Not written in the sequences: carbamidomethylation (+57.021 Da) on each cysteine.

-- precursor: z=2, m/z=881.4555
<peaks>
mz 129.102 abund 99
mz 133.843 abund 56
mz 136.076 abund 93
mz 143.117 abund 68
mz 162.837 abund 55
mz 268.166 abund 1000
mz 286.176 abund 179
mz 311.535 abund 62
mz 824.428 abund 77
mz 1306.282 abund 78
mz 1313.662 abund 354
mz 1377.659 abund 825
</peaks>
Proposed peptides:
1) ATLVPESDESLGM[Oxidation]LRK (low)
Observed mass: 1760.896 Da
Peak labels:
<peaks>
mz 129.102 abund 99 y1-H2O
mz 133.843 abund 56 n/a
mz 136.076 abund 93 n/a
mz 143.117 abund 68 n/a
mz 162.837 abund 55 n/a
mz 268.166 abund 1000 b3-H2O
mz 286.176 abund 179 b3
mz 311.535 abund 62 n/a
mz 824.428 abund 77 n/a
mz 1306.282 abund 78 n/a
mz 1313.662 abund 354 y12-CH4SO
mz 1377.659 abund 825 y12
</peaks>

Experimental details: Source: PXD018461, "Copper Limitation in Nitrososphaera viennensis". Organism(s): Nitrososphaera viennensis EN76. The peptides result from digestion with trypsin. The spectra were recorded on Q Exactive Plus. Note that fragments of known charge are reported as if singly charged.